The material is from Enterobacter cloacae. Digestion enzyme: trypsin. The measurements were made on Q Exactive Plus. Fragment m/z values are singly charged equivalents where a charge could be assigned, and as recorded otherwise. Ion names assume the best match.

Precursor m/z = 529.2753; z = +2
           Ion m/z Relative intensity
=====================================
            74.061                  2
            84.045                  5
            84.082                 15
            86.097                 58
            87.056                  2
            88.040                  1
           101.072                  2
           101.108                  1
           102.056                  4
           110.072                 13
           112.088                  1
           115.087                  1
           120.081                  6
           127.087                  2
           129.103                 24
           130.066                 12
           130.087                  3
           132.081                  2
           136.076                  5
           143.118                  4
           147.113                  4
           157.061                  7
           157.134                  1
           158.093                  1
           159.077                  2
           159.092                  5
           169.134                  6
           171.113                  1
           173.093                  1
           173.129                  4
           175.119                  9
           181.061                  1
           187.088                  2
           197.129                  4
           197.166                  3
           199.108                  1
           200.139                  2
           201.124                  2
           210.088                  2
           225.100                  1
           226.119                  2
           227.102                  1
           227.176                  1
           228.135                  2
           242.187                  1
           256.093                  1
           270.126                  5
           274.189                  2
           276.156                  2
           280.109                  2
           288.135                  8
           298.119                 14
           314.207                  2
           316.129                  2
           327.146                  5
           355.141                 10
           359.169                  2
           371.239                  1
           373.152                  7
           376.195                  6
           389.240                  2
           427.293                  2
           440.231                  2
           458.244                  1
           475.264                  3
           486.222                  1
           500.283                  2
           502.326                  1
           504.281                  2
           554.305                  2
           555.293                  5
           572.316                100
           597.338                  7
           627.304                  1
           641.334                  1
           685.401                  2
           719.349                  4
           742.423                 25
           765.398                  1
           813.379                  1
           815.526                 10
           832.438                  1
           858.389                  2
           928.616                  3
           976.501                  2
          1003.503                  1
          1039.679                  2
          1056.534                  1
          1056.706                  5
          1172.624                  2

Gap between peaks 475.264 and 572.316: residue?
Observed 97.052, residue mass 97.053, matched to proline (P).

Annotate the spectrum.
y1 +R at 175.119, y3 +SN at 376.195, y4 +V at 475.264, y5 +P at 572.316, y6 +L at 685.401, y7 +G at 742.423, b2 +EW at 316.129, b3 +G at 373.152, y1-NH3 at 158.093, y3-NH3 at 359.169, y5-H2O at 554.305, y5-NH3 at 555.293, b2-H2O at 298.119, b3-H2O at 355.141, a1 at 102.056, a2 at 288.135, internal GL-CO at 143.118, internal PV-CO at 169.134, internal GL at 171.113, internal PV at 197.129, immonium E-H2O at 84.045, immonium L/I at 86.097, immonium N at 87.056, immonium R-NH3 at 112.088, immonium W at 159.092

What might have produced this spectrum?
  EWGLPVSNR, probability 99%

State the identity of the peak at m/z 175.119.
m/z 175.119 is identified as y1, representing the last residue (R), charge 1+.

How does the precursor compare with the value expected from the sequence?
The deviation from the calculated m/z of 529.2749 is +0.8 ppm.

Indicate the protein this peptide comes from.
DNA ligase (ligA, A0ABD0BSI7), residues 248 to 256.

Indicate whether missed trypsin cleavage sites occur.
Missed cleavages: none.